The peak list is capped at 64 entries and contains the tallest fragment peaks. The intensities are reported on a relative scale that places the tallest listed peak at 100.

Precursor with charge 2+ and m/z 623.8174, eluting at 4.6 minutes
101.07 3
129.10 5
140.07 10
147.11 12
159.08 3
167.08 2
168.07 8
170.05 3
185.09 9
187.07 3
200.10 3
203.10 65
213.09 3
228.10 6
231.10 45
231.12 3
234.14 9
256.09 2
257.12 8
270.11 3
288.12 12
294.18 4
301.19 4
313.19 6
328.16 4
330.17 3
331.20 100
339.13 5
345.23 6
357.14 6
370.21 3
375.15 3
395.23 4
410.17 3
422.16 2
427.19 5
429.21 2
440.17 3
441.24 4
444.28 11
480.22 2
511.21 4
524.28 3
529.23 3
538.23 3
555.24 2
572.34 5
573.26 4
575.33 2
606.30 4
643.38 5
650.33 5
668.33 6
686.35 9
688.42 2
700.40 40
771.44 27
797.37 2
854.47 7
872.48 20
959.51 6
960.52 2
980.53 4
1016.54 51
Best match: TEGSTAGAQIPSK
Estimated confidence: 0.99
Modified residues: none | Theoretical neutral mass: 1245.6201 Da | Error: +0.1 ppm | Explained intensity: 79% | Cleavages seen: 11 of 12 | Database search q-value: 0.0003 | Neutral mass: 1245.620 Da | Order not shown by the fragments: T1-E2
Matched peaks: y1 (147.11), y2 (234.14), y3 (331.20), y4 (444.28), y5 (572.34), y6 (643.38), y7 (700.40), y8 (771.44), y9 (872.48), y10 (959.51), y11 (1016.54), b2 (231.10), b3 (288.12), b4 (375.15), y1-H2O (129.10), y3-H2O (313.19), y9-H2O (854.47), b2-H2O (213.09), b3-H2O (270.11), b4-H2O (357.14), b6-H2O (529.23), a2 (203.10), internal EG-CO (159.08), internal PS-H2O (167.08), internal PS (185.09), internal EG (187.07), internal AQ (200.10), internal GAQ (257.12), internal AGAQ (328.16), internal GAQI (370.21), immonium Q (101.07)

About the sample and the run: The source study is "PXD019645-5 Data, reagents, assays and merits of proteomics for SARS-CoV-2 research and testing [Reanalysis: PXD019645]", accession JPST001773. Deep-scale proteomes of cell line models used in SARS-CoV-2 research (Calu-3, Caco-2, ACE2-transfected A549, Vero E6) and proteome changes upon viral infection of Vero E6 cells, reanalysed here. Proteins were digested with trypsin. Tandem mass spectra were obtained on Orbitrap Fusion Lumos.